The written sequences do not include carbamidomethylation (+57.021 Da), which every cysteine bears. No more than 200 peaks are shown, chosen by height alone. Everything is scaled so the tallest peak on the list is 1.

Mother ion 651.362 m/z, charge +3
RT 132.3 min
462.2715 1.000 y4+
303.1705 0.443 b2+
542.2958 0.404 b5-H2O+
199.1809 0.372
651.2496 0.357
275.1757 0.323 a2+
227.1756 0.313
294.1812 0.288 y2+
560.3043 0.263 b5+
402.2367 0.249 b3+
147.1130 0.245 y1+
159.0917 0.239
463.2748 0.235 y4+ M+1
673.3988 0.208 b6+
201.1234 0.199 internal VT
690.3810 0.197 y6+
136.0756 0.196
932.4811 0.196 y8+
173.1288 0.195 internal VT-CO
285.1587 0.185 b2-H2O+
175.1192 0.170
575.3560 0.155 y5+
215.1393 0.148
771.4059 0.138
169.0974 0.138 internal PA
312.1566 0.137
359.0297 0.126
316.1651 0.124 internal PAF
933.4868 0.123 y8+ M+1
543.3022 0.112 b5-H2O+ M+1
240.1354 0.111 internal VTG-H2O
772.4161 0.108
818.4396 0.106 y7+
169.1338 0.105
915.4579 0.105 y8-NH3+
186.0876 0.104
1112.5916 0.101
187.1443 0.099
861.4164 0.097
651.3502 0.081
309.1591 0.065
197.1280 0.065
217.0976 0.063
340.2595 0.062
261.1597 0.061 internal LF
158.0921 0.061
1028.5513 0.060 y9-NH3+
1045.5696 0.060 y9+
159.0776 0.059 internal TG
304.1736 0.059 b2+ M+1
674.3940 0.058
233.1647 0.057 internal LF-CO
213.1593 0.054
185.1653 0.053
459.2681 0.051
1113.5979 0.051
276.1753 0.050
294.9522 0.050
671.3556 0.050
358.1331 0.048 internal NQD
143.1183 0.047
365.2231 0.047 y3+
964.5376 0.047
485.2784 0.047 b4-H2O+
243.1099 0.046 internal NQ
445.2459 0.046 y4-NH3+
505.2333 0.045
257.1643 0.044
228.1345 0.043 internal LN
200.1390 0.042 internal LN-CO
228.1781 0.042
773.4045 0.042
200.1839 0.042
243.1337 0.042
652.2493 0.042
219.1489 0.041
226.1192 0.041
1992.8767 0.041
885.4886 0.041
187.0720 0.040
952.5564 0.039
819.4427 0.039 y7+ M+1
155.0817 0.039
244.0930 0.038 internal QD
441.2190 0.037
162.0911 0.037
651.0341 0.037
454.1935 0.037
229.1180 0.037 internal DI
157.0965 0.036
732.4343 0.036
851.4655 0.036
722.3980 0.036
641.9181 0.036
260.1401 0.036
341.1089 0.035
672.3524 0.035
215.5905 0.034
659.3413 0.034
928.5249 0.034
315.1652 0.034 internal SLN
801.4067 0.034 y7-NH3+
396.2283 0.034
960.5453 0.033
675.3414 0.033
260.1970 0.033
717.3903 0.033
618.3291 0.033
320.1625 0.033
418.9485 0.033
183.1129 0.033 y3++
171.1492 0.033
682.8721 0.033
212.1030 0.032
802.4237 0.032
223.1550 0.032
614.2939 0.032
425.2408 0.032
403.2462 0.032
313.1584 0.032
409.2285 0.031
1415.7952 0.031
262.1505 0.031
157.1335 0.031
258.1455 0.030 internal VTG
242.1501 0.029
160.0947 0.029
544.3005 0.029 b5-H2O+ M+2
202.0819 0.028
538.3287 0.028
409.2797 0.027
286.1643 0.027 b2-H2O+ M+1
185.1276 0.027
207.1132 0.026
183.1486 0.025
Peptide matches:
  [Acetyl]-LFVTGLFSLNQDIPAFK, probable
Mods: acetylation on the N-terminus; Elemental formula: C94H142N20O25; Theoretical neutral mass: 1951.0455 Da; Cleavages seen: 13 of 16; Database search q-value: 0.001; Source protein: Exportin-1 (XPO1, O14980); Protein positions: 996-1012; Species: Homo sapiens; Neutral mass: 1951.064 Da; Residues whose order the peaks leave open: L1-F2, T4-G5, F7-S8

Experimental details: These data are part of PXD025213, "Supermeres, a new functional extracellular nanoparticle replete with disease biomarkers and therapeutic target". The biological material was derived from Homo sapiens. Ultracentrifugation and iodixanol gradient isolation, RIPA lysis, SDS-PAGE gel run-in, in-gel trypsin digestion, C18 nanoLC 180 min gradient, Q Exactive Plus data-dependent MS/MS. Digestion of the proteins employed trypsin. Instrument used: Q Exactive Plus. Fragmentation used: HCD.